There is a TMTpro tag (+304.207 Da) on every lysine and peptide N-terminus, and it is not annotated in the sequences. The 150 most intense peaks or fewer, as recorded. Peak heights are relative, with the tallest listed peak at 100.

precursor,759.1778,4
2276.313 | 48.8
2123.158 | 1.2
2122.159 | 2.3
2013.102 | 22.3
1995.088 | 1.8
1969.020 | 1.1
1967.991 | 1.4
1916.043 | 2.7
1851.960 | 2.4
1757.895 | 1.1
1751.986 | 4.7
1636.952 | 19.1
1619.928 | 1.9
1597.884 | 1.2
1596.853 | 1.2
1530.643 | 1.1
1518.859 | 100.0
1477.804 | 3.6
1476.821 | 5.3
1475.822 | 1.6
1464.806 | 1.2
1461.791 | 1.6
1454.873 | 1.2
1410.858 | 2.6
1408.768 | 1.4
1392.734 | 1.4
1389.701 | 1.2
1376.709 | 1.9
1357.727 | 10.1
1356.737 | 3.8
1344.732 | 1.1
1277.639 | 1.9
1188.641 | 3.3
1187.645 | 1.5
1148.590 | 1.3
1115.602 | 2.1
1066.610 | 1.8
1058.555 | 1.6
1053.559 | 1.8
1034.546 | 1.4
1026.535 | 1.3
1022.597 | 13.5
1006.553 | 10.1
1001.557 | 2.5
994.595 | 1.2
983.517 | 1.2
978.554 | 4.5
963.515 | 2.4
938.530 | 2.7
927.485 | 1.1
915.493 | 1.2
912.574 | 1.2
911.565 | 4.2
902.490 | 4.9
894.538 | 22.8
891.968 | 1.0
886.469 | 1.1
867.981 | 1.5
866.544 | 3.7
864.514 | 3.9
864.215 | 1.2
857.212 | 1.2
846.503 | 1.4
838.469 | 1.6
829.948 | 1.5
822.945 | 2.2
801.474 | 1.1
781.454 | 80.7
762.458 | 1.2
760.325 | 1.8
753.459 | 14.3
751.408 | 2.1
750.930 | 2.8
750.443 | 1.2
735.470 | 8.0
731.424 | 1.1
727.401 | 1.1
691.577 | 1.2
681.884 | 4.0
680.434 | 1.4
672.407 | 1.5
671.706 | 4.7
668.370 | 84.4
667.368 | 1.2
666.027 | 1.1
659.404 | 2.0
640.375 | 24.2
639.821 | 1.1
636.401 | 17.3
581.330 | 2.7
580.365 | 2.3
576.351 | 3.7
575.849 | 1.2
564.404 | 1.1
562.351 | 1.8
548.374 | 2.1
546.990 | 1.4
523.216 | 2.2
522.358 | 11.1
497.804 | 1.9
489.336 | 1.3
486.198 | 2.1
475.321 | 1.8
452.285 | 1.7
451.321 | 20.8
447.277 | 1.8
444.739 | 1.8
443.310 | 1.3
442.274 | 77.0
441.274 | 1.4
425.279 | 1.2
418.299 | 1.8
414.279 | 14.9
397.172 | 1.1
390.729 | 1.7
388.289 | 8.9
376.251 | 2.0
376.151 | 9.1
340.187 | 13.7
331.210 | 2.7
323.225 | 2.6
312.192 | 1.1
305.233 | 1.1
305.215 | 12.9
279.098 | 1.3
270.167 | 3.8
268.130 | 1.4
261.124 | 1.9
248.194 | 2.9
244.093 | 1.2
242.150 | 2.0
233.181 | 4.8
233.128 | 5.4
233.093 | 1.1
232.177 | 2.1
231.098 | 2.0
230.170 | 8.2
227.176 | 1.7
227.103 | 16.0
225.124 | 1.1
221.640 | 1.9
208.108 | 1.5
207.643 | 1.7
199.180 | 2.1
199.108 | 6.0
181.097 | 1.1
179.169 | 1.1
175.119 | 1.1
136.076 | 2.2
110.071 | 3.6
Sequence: HPELLQPYDPEKNEVNAK 99%
Modified residues: only the fixed ones; Chemical formula: C118[13C]21H220N28[15N]6O40; Calculated mass: 3032.6753 Da; Error: +2.2 ppm; Bonds covered: 15 of 17; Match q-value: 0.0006; Taxon: Mus musculus; Measured neutral mass: 3032.682 Da; Order not shown by the fragments: P7-Y8, P10-E11
Identified fragments: 110.071 is imm. H, 136.076 is imm. Y, 199.108 is PE-CO internal, 199.180 is LL-CO internal, 221.640 is b1++, 227.103 is PE internal, 227.176 is LL internal, 233.128 is PY-CO internal, 242.150 is LQ internal, 244.093 is NE internal, 261.124 is PY internal, 270.167 is b2++, 279.098 is YD internal, 305.215 is intact tag, 340.187 is PEL internal, 376.151 is PYD internal, 414.279 is a1+, 442.274 is b1+, 451.321 is y1+, 452.285 is LLQP internal, 522.358 is y2+, 562.351 is EK internal, 581.330 is PELLQ internal, 636.401 is y3+, 640.375 is a3+, 659.404 is PEK internal, 668.370 is b3+, 735.470 is y4+, 753.459 is a4+, 781.454 is b4+, 846.503 is y5-H2O+, 864.514 is y5+, 866.544 is a5+, 867.981 is y10-NH3++, 894.538 is b5+, 902.490 is PEKNE internal, 978.554 is y6+, 1001.557 is PEKNEV internal, 1006.553 is y12++, 1022.597 is b6+, 1034.546 is PYDPEK internal, 1410.858 is y7+, 1619.928 is y9-NH3+, 1636.952 is y9+, 1751.986 is y10+, 1995.088 is y12-NH3+, 2122.159 is y13-H2O+, 2123.158 is y13-H2O+ M+1

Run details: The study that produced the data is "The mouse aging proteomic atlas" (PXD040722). Species: Mus musculus. Sample conditions: strain: C57BL/6J; genotype: wild type; mixed in run: ages 6, 15, 24 and 30 months. Peptides were generated by digestion with trypsin. The instrument in this experiment was Orbitrap Fusion Lumos.